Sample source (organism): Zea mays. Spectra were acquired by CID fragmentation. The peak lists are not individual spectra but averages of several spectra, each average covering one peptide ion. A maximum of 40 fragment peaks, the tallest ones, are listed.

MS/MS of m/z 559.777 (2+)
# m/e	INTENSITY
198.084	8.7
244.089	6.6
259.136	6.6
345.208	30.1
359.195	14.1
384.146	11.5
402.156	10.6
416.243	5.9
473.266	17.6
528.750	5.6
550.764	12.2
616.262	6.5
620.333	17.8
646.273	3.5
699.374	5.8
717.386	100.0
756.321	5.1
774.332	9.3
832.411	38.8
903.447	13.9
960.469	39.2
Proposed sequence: GTGADPFGAPTK
Estimated confidence: 99%
Modified residues: none | Chemical formula: C49H75N13O17 | Matched intensity: 95% | Order taken from the database: G1-T2, P10-K12
Peak annotations:
b3-H2O 198.08
int. GAD 244.09
y3 345.21
y7++ 359.20
b5-H2O 384.15
b5 402.16
y4 416.24
y5 473.27
precursor-H2O++ 550.76
y6 620.33
b7 646.27
y7-H2O 699.37
y7 717.39
b9-H2O 756.32
b9 774.33
y8 832.41
y9 903.45
y10 960.47